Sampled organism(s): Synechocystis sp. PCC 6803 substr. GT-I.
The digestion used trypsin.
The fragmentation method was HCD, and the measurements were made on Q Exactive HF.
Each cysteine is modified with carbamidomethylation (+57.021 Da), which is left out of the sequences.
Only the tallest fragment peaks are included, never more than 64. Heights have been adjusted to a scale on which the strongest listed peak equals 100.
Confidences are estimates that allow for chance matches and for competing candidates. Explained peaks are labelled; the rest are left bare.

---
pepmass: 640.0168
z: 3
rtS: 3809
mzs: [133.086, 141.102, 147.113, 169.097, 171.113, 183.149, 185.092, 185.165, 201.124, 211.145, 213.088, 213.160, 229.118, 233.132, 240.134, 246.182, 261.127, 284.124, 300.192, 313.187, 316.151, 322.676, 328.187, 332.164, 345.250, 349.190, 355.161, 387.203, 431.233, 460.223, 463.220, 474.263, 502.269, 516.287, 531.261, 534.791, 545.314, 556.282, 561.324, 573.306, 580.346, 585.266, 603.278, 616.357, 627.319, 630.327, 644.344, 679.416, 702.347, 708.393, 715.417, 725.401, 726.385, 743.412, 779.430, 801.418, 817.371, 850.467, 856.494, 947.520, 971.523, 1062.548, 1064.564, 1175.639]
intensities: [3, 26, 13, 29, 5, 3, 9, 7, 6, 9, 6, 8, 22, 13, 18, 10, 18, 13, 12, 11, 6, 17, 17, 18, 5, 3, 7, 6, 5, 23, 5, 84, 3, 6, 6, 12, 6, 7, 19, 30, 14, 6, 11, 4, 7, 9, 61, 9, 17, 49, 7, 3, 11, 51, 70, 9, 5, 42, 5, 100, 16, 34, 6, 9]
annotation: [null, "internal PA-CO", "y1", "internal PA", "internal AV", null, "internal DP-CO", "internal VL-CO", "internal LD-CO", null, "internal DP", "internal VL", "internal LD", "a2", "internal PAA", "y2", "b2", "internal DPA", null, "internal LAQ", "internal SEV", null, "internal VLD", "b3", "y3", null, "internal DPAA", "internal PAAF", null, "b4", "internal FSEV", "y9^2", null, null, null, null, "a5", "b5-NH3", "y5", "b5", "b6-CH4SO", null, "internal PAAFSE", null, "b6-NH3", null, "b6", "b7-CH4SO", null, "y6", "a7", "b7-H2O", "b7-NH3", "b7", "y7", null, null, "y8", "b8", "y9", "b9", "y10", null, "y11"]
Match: M[Oxidation]LAQLAVLDPAAFSEVVK (confidence 99%)
Calculated monoisotopic mass: 1917.0281 Da
Error: +0.2 ppm
Bonds covered: 15 of 17
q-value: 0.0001
Protein: Large ribosomal subunit protein bL20 (rplT, P48957)
Protein positions: 94-111
Organism: Synechocystis sp.